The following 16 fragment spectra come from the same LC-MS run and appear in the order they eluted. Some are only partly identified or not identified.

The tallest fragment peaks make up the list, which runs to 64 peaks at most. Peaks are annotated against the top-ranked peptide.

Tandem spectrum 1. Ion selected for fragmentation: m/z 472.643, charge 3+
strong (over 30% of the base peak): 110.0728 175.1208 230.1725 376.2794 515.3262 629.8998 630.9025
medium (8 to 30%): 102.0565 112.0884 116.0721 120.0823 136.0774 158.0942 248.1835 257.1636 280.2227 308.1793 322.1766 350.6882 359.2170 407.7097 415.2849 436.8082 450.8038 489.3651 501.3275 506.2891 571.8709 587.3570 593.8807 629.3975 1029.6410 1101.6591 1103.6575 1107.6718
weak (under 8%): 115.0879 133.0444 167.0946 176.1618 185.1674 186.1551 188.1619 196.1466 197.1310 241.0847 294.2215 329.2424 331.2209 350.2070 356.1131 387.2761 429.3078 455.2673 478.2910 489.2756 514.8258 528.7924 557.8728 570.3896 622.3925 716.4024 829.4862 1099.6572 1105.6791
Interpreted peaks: 175.1208 y1 +R; 387.2761 y3 +IV; 587.3570 y5 +AE; 716.4024 y6 +E; 829.4862 y7 +L; 294.2215 b1(2+) +(tmt)-K(tmt); 415.2849 b3(2+) +LE; 450.8038 b4(2+) +A; 1029.6410 b5 +E; 515.3262 b5(2+); 571.8709 b6(2+) +I; 158.0942 y1-NH3; 257.1636 y2-NH3; 102.0565 immonium E; 112.0884 immonium R-NH3; 230.1725 cleaved tag
Likeliest peptide: (tmt)-K(tmt)LEAEIVR
ID confidence: confident
Modifications: a TMT 6/10/11-plex tag on the N-terminus and a TMT 6/10/11-plex tag on K1
Chemical formula: C58[13C]8H116N14[15N]2O17
Intensity explained: 41%
Bond coverage: 7 of 7
Protein: Sphingosine-1-phosphate lyase 1 (Sgpl1, Q8R0X7)
Residues whose order the peaks leave open: none

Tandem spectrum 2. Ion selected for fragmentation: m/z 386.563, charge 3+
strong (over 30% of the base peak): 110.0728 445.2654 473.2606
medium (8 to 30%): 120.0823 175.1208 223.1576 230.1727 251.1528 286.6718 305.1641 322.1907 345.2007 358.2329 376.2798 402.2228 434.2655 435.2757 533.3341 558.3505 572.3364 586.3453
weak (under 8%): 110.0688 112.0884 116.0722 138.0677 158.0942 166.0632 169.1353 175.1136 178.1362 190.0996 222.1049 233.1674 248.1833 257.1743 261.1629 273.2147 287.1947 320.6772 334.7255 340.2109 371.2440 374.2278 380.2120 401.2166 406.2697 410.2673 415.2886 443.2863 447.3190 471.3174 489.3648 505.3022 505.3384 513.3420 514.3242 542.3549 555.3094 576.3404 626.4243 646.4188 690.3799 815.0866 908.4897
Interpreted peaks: 175.1208 y1 +R; 572.3364 y5; 286.6718 y5(2+); 287.1947 b1 +(tmt)-G; 473.2606 b3 +GE; 586.3453 b4 +L; 158.0942 y1-NH3; 555.3094 y5-NH3; 445.2654 a3; 558.3505 a4; 112.0884 immonium R-NH3; 230.1727 cleaved tag
Likeliest peptide: (tmt)-GGELPGSRR
ID confidence: likely

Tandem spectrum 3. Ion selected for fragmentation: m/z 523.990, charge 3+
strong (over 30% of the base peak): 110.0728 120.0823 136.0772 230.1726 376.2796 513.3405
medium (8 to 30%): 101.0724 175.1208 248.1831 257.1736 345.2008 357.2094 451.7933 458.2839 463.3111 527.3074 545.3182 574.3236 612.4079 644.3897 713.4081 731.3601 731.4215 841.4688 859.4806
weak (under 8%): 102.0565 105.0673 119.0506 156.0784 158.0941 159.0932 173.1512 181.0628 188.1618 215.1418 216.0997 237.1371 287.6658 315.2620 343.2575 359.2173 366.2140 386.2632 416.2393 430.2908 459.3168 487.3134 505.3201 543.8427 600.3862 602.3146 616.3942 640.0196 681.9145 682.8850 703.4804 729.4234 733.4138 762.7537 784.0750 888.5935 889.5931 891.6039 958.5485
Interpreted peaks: 376.2796 y1 +K(tmt); 513.3405 y2 +H; 257.1736 y2(2+); 612.4079 y3 +V; 345.2008 b1 +(tmt)-D; 458.2839 b2 +L; 545.3182 b3 +S; 644.3897 b4 +V; 731.4215 b5 +S; 859.4806 b6 +Q; 958.5485 b7 +V; 527.3074 b3-H2O; 713.4081 b5-H2O; 841.4688 b6-H2O; 430.2908 a2; 616.3942 a4; 216.0997 internal-SQ; 237.1371 internal-VH; 101.0724 immonium Q; 110.0728 immonium H; 230.1726 cleaved tag
Likeliest peptide: (tmt)-DLSVSQVVHK(tmt)
ID confidence: confident
Modifications: a TMT 6/10/11-plex tag on the N-terminus and a TMT 6/10/11-plex tag on K10
Chemical formula: C64[13C]8H122N16[15N]2O20
Intensity explained: 58%
Bond coverage: 9 of 9
Protein: Serine protease inhibitor A3M (Serpina3m, Q03734)
Residues whose order the peaks leave open: none

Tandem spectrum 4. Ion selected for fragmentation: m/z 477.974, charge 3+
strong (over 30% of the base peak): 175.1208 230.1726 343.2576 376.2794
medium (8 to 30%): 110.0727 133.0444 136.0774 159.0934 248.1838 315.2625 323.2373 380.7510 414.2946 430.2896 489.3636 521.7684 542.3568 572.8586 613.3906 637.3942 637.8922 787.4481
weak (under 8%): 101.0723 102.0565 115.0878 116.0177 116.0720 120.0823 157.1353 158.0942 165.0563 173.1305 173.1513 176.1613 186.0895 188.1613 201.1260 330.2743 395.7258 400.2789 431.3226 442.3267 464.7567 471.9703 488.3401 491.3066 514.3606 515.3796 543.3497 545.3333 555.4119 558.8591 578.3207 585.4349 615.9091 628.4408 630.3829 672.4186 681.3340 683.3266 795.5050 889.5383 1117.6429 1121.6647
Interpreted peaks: 175.1208 y1 +R; 323.2373 y3(2+) +K(tmt)I; 380.7510 y4(2+) +D; 889.5383 y5 +E; 545.3333 y7(2+) +SI; 343.2576 b1 +(tmt)-L; 430.2896 b2 +S; 672.4186 b4 +IE; 787.4481 b5 +D; 572.8586 b6(2+) +K(tmt); 158.0942 y1-NH3; 628.4408 y3-NH3; 315.2625 a1; 515.3796 a3; 471.9703 p-H2O(3+); 102.0565 immonium E; 230.1726 cleaved tag
Likeliest peptide: (tmt)-LSIEDK(tmt)IR
ID confidence: confident
Modifications: a TMT 6/10/11-plex tag on the N-terminus and a TMT 6/10/11-plex tag on K6
Chemical formula: C58[13C]8H116N14[15N]2O18
Intensity explained: 47%
Bond coverage: 7 of 7
Protein: C-1-tetrahydrofolate synthase, cytoplasmic (Mthfd1, Q922D8)
Residues whose order the peaks leave open: none

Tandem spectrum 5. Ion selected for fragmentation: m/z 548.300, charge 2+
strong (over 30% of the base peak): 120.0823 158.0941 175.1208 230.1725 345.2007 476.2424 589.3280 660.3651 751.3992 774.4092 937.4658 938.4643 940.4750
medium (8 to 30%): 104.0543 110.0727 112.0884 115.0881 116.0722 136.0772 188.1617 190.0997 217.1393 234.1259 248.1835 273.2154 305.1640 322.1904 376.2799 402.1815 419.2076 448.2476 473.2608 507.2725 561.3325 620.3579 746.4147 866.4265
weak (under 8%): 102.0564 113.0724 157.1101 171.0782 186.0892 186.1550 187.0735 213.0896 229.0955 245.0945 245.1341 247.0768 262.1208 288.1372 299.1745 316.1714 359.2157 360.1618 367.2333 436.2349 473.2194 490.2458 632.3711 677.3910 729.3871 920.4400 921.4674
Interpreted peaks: 175.1208 y1 +R; 322.1904 y2 +F; 436.2349 y3 +N; 507.2725 y4 +A; 620.3579 y5 +L; 751.3992 y6 +M; 345.2007 b1 +(tmt)-D; 476.2424 b2 +M; 589.3280 b3 +L; 660.3651 b4 +A; 774.4092 b5 +N; 157.1101 y1-H2O; 158.0941 y1-NH3; 305.1640 y2-NH3; 419.2076 y3-NH3; 490.2458 y4-NH3; 448.2476 a2; 561.3325 a3; 632.3711 a4; 746.4147 a5; 186.0892 internal-AN; 217.1393 internal-ML-CO; 234.1259 internal-NF-CO; 245.1341 internal-ML; 262.1208 internal-NF; 299.1745 internal-LAN; 316.1714 internal-MLA; 104.0543 immonium M; 112.0884 immonium R-NH3; 120.0823 immonium F; 230.1725 cleaved tag
Likeliest peptide: (tmt)-DMLANFR
ID confidence: confident
Modifications: a TMT 6/10/11-plex tag on the N-terminus
Chemical formula: C45[13C]4H79N12[15N]O13S
Intensity explained: 72%
Bond coverage: 6 of 6
Protein: Desmoplakin (Dsp, E9Q557)
Residues whose order the peaks leave open: none

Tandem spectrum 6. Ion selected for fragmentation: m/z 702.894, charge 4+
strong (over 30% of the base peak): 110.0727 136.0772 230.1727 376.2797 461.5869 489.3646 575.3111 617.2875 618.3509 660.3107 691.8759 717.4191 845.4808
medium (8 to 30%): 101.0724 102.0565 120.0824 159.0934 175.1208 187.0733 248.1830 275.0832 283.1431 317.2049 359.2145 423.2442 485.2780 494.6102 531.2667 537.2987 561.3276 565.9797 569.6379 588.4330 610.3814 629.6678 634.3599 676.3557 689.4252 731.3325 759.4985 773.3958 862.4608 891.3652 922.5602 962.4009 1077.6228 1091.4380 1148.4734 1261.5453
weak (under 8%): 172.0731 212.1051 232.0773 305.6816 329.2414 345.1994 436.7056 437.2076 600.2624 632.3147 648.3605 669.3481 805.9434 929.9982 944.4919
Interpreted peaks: 376.2797 y1 +K(tmt); 489.3646 y2 +L; 588.4330 y3 +V; 759.4985 y5 +GN; 922.5602 y6 +Y; 345.1994 b1 +(tmt)-D; 531.2667 b3 +AD; 660.3107 b4 +E; 773.3958 b5 +I; 634.3599 b7(2+) +HK(tmt); 423.2442 b7(3+); 691.8759 b8(2+) +D; 461.5869 b8(3+); 494.6102 b9(3+) +V; 537.2987 b10(3+) +Q; 862.4608 b11(2+) +N; 575.3111 b11(3+); 629.6678 b12(3+) +Y; 317.2049 a1; 632.3147 a4; 172.0731 internal-GN; 187.0733 internal-AD; 101.0724 immonium Q; 102.0565 immonium E; 110.0727 immonium H; 136.0772 immonium Y; 230.1727 cleaved tag
Likeliest peptide: (tmt)-DADEIHK(tmt)DVQNYYGNVLK(tmt)
ID confidence: confident
Modifications: a TMT 6/10/11-plex tag on the N-terminus, a TMT 6/10/11-plex tag on K7 and a TMT 6/10/11-plex tag on K18
Chemical formula: C117[13C]12H201N28[15N]3O38
Intensity explained: 54%
Bond coverage: 14 of 17
Protein: Arsenite methyltransferase (As3mt, Q91WU5)
Residues whose order the peaks leave open: A2-D3, H6-K7, G14-N15
Probable second peptide in the scan: (tmt)-SPFGVQIGEAC(cam)NPNAC(cam)R [z=3] - 175.1208 y1; 561.3276 b3; 617.2875 y5; 618.3509 b4; 717.4191 b5; 731.3325 y6; 845.4808 b6; 891.3652 y7; 962.4009 y8; 1148.4734 y10

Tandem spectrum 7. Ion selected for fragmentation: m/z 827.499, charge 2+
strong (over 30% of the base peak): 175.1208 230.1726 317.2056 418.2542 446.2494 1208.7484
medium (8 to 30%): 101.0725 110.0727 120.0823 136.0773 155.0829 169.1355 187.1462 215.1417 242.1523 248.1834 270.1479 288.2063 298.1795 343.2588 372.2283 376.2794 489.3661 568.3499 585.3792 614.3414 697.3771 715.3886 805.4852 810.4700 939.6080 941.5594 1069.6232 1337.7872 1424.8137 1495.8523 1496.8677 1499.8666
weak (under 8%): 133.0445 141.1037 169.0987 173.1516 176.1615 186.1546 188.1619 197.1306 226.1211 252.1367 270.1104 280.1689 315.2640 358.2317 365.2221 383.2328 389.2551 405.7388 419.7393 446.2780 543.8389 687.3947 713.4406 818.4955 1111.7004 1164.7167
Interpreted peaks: 175.1208 y1 +R; 288.2063 y2 +I; 389.2551 y3 +T; 585.3792 y5 +PV; 713.4406 y6 +Q; 939.6080 y8 +LL; 1111.7004 y10 +AT; 1208.7484 y11 +P; 1337.7872 y12 +E; 317.2056 b1 +(tmt)-S; 446.2494 b2 +E; 614.3414 b4 +PA; 715.3886 b5 +T; 941.5594 b7 +LL; 1069.6232 b8 +Q; 372.2283 y3-NH3; 568.3499 y5-NH3; 697.3771 b5-H2O; 810.4700 b6-H2O; 418.2542 a2; 687.3947 a5; 818.4955 p-H2O(2+); 141.1037 internal-PA-CO; 169.0987 internal-PA; 169.1355 internal-PV-CO; 187.1462 internal-TL-CO; 197.1306 internal-PV; 215.1417 internal-TL; 226.1211 internal-QP; 242.1523 internal-LQ; 252.1367 internal-PAT-H2O; 270.1479 internal-PAT; 280.1689 internal-PVT-H2O; 298.1795 internal-PVT; 383.2328 internal-PATL; 101.0725 immonium Q; 230.1726 cleaved tag
Likeliest peptide: (tmt)-SEPATLLQPVTIR
ID confidence: confident
Modifications: a TMT 6/10/11-plex tag on the N-terminus
Chemical formula: C71[13C]4H129N18[15N]O22
Intensity explained: 69%
Bond coverage: 10 of 12
Protein: Myosin-binding protein C, fast-type (Mybpc2, Q5XKE0)
Residues whose order the peaks leave open: P9-V10

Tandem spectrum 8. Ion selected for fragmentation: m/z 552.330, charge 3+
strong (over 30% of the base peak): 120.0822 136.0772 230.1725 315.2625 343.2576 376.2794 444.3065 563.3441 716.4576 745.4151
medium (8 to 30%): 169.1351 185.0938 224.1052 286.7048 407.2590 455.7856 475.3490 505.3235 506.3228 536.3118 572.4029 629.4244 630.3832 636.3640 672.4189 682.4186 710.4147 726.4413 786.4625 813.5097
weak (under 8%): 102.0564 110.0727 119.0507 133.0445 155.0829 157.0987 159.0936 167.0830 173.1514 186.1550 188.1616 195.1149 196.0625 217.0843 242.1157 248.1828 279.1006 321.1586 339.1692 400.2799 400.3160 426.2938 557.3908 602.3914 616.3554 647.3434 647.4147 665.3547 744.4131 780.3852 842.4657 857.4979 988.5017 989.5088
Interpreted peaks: 376.2794 y1 +K(tmt); 475.3490 y2 +V; 572.4029 y3 +P; 286.7048 y3(2+); 629.4244 y4 +G; 716.4576 y5 +S; 813.5097 y6 +P; 407.2590 y6(2+); 455.7856 y7(2+) +P; 343.2576 b1 +(tmt)-I; 444.3065 b2 +T; 630.3832 b3 +W; 745.4151 b4 +D; 842.4657 b5 +P; 426.2938 b2-H2O; 315.2625 a1; 602.3914 a3; 155.0829 internal-GP; 157.0987 internal-PS-CO; 167.0830 internal-PS-H2O; 185.0938 internal-PS; 195.1149 internal-PP; 224.1052 internal-PSG-H2O; 242.1157 internal-PSG; 339.1692 internal-PPSG; 159.0936 immonium W; 230.1725 cleaved tag
Likeliest peptide: (tmt)-ITWDPPSGPVK(tmt)
ID confidence: confident
Modifications: a TMT 6/10/11-plex tag on the N-terminus and a TMT 6/10/11-plex tag on K11
Chemical formula: C72[13C]8H125N15[15N]2O20
Intensity explained: 60%
Bond coverage: 10 of 10
Protein: Collagen alpha-1(XIV) chain (Col14a1, Q80X19)
Residues whose order the peaks leave open: none
Probable second peptide in the scan: (tmt)-IYGFYDEC(cam)K(tmt) [z=3] - 506.3228 b2; 536.3118 y2; 563.3441 b3; 665.3547 y3; 710.4147 b4; 780.3852 y4; 988.5017 b6

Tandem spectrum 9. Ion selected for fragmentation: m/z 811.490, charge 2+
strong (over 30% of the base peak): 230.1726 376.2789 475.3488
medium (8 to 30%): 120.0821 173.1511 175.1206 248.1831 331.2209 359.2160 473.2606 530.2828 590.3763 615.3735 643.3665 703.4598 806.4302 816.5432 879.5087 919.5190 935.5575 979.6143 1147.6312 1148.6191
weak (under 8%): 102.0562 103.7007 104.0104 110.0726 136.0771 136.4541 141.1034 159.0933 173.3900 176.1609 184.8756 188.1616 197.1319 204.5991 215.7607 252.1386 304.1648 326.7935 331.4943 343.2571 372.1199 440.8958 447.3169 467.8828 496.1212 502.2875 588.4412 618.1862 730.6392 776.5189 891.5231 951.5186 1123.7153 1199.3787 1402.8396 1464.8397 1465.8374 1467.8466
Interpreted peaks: 376.2789 y1 +K(tmt); 475.3488 y2 +V; 590.3763 y3 +D; 703.4598 y4 +I; 816.5432 y5 +L; 979.6143 y6 +Y; 359.2160 b1 +(tmt)-E; 473.2606 b2 +N; 530.2828 b3 +G; 643.3665 b4 +I; 806.4302 b5 +Y; 919.5190 b6 +L; 1147.6312 b8 +ID; 331.2209 a1; 502.2875 a3; 615.3735 a4; 891.5231 a6; 102.0562 immonium E; 136.0771 immonium Y; 230.1726 cleaved tag
Likeliest peptide: (tmt)-ENGIYLIDVK(tmt)
ID confidence: confident
Modifications: a TMT 6/10/11-plex tag on the N-terminus and a TMT 6/10/11-plex tag on K10
Chemical formula: C69[13C]8H126N14[15N]2O21
Intensity explained: 63%
Bond coverage: 9 of 9
Protein: Filamin-A (Flna, Q8BTM8)
Residues whose order the peaks leave open: none

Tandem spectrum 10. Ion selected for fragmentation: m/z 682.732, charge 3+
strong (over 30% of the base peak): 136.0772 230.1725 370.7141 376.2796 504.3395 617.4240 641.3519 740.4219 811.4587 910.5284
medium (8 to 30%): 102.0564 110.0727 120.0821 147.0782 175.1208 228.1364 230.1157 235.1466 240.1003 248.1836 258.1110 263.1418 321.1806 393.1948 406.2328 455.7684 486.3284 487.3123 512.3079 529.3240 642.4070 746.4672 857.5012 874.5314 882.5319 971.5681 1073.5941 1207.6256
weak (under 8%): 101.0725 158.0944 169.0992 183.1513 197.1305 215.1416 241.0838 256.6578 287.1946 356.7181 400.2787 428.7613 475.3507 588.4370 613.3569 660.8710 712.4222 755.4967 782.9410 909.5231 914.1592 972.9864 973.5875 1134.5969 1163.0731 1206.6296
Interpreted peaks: 376.2796 y1 +K(tmt); 504.3395 y2 +Q; 617.4240 y3 +I; 746.4672 y4 +E; 874.5314 y5 +Q; 287.1946 b1 +(tmt)-G; 512.3079 b3 +PQ; 641.3519 b4 +E; 740.4219 b5 +V; 811.4587 b6 +A; 910.5284 b7 +V; 1073.5941 b8 +Y; 486.3284 y2-H2O; 487.3123 y2-NH3; 857.5012 y5-NH3; 428.7613 y5-H2O(2+); 613.3569 a4; 712.4222 a5; 882.5319 a7; 228.1364 internal-VQ; 230.1157 internal-QE-CO; 235.1466 internal-VY-CO; 240.1003 internal-QE-H2O; 258.1110 internal-QE; 263.1418 internal-VY; 101.0725 immonium Q; 102.0564 immonium E; 136.0772 immonium Y; 230.1725 cleaved tag
Likeliest peptide: (tmt)-GPQEVAVYVQEIQK(tmt)
ID confidence: confident
Modifications: a TMT 6/10/11-plex tag on the N-terminus and a TMT 6/10/11-plex tag on K14
Chemical formula: C87[13C]8H154N20[15N]2O27
Intensity explained: 69%
Bond coverage: 12 of 13
Protein: Early endosome antigen 1 (Eea1, Q8BL66)
Residues whose order the peaks leave open: P2-Q3

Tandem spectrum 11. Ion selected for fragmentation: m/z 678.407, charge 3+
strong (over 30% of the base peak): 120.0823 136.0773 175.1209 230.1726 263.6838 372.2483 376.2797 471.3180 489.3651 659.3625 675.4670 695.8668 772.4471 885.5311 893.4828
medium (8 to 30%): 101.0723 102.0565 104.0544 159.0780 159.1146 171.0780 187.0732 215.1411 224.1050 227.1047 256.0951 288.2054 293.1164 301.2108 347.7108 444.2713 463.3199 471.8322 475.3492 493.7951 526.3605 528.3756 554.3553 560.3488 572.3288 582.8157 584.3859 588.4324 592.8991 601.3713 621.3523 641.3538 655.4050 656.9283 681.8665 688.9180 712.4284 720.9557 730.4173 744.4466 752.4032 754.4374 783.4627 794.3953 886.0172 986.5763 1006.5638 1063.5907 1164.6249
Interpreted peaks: 376.2797 y1 +K(tmt); 489.3651 y2 +I; 588.4324 y3 +V; 675.4670 y4 +S; 444.2713 b2 +(tmt)-VD; 572.3288 b3 +Q; 659.3625 b4 +S; 772.4471 b5 +I; 885.5311 b6 +L; 986.5763 b7 +T; 641.3538 b4-H2O; 754.4374 b5-H2O; 101.0723 immonium Q; 102.0565 immonium E; 230.1726 cleaved tag
Likeliest peptide: (tmt)-VDQSILTGESVSVIK(tmt)
ID confidence: confident
Modifications: a TMT 6/10/11-plex tag on the N-terminus and a TMT 6/10/11-plex tag on K15
Chemical formula: C84[13C]8H159N19[15N]2O29
Intensity explained: 38%
Bond coverage: 10 of 14
Residues whose order the peaks leave open: V1-D2, G8-V11

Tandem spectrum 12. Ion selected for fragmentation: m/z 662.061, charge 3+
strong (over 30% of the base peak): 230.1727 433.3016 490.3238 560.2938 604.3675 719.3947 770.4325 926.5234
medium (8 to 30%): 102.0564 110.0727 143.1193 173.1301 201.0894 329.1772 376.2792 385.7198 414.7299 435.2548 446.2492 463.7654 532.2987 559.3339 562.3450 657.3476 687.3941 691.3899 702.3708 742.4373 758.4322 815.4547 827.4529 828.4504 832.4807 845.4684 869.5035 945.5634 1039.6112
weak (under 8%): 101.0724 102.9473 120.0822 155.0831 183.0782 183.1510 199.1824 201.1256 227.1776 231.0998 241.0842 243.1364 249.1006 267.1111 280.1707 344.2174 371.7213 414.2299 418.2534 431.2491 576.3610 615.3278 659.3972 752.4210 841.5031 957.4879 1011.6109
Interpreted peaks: 376.2792 y1 +K(tmt); 433.3016 y2 +G; 490.3238 y3 +G; 604.3675 y4 +N; 719.3947 y5 +D; 832.4807 y6 +L; 945.5634 y7 +I; 344.2174 b1 +(tmt)-N; 431.2491 b2 +S; 560.2938 b3 +E; 657.3476 b4 +P; 770.4325 b5 +L; 869.5035 b6 +V; 926.5234 b7 +G; 1039.6112 b8 +I; 702.3708 y5-NH3; 815.4547 y6-NH3; 752.4210 b5-H2O; 532.2987 a3; 742.4373 a5; 841.5031 a6; 1011.6109 a8; 199.1824 internal-II-CO; 227.1776 internal-II; 102.0564 immonium E; 230.1727 cleaved tag
Likeliest peptide: (tmt)-NSEPLVGIILDNGGK(tmt)
ID confidence: confident
Modifications: a TMT 6/10/11-plex tag on the N-terminus and a TMT 6/10/11-plex tag on K15
Chemical formula: C82[13C]8H152N20[15N]2O27
Intensity explained: 62%
Bond coverage: 14 of 14
Protein: Collagen alpha-1(XIV) chain (Col14a1, Q80X19)
Residues whose order the peaks leave open: none

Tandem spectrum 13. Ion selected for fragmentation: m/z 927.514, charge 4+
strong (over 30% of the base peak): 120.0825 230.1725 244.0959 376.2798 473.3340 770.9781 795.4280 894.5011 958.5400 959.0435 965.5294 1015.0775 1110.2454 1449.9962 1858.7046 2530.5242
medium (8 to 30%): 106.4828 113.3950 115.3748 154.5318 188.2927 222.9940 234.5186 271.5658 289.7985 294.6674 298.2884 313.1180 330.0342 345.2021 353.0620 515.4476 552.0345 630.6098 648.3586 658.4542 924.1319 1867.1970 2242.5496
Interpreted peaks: 376.2798 y1 +K(tmt); 770.9781 y13(2+); 958.5400 y16(2+) +SC(cam)Q; 1015.0775 y17(2+) +I; 345.2021 b1 +(tmt)-D; 648.3586 b4 +VFG; 795.4280 b5 +F; 894.5011 b6 +V; 965.5294 b7 +A; 120.0825 immonium F; 230.1725 cleaved tag; 959.0435 y16(2+)+i
Likeliest peptide: (tmt)-DVFGFVAGSDQLNVISC(cam)QGLSQGRPGISLVK(tmt)
ID confidence: probable
Modifications: a TMT 6/10/11-plex tag on the N-terminus, carbamidomethylation on C17 and a TMT 6/10/11-plex tag on K31
Chemical formula: C158[13C]8H270N42[15N]2O49S
Intensity explained: 46%
Bond coverage: 9 of 30
Protein: Collagen alpha-1(VI) chain (Col6a1, Q04857)
Residues whose order the peaks leave open: V2-G4, G8-V14, S16-Q18, G19-V30

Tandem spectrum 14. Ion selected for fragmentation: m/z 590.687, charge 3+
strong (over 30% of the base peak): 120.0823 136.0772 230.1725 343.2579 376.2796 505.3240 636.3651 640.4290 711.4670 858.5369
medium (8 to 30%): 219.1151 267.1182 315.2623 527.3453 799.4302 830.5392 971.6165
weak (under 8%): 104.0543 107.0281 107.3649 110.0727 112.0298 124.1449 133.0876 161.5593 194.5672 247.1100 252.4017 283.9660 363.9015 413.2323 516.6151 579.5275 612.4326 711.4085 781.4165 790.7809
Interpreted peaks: 376.2796 y1 +K(tmt); 505.3240 y2 +E; 636.3651 y3 +M; 799.4302 y4 +Y; 343.2579 b1 +(tmt)-L; 527.3453 b3 +PS; 640.4290 b4 +L; 711.4670 b5 +A; 858.5369 b6 +F; 971.6165 b7 +L; 781.4165 y4-H2O; 315.2623 a1; 612.4326 a4; 830.5392 a6; 219.1151 internal-AF; 104.0543 immonium M; 120.0823 immonium F; 136.0772 immonium Y; 230.1725 cleaved tag
Likeliest peptide: (tmt)-LPSLAFLYMEK(tmt)
ID confidence: confident
Modifications: a TMT 6/10/11-plex tag on the N-terminus and a TMT 6/10/11-plex tag on K11
Chemical formula: C79[13C]8H138N14[15N]2O20S
Intensity explained: 88%
Bond coverage: 9 of 10
Protein: Prolargin (Prelp, Q9JK53)
Residues whose order the peaks leave open: P2-S3

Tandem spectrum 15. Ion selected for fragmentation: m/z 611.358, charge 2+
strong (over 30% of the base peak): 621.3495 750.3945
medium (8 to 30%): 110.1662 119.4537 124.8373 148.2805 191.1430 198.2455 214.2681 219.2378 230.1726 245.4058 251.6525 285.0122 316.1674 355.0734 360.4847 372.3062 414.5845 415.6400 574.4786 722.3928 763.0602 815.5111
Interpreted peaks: 621.3495 b3 +(tmt)-YLD; 750.3945 b4 +E; 722.3928 a4; 230.1726 cleaved tag
Likeliest peptide: (tmt)-YLDEINLL
ID confidence: likely

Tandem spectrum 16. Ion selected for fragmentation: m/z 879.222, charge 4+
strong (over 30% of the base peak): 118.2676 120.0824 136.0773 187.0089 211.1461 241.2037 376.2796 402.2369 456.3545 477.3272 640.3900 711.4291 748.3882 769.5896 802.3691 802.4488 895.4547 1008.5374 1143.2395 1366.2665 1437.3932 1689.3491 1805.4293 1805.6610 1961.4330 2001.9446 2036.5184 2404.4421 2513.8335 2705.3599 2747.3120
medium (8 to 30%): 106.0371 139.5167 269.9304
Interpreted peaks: 376.2796 y1 +K(tmt); 477.3272 y2 +T; 640.3900 y3 +Y; 711.4291 y4 +A; 748.3882 b5; 895.4547 b6 +F; 1008.5374 b7 +L; 120.0824 immonium F; 136.0773 immonium Y
Likeliest peptide: (tmt)-GFADQFLYEYSSNYGQAPLPLLVAYTK(tmt)
ID confidence: probable
Modifications: a TMT 6/10/11-plex tag on the N-terminus and a TMT 6/10/11-plex tag on K27
Chemical formula: C161[13C]8H247N33[15N]2O46
Intensity explained: 39%
Bond coverage: 7 of 26
Protein: Vitamin D-binding protein (Gc, P21614)
Residues whose order the peaks leave open: G1-Q5, Y8-V23

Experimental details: Skin proteins extracted, FASP trypsin digestion, TMT 10-plex labelling, basic pH reversed-phase stage-tip fractionation into 12 fractions, LC-MS/MS on Q Exactive. Sample conditions: organism: Mus musculus; material: skin; treatment: vehicle (propylene glycol, ethanol, water); time: 1 week; fraction: 4. Enzyme: trypsin. These are HCD spectra acquired on Q Exactive.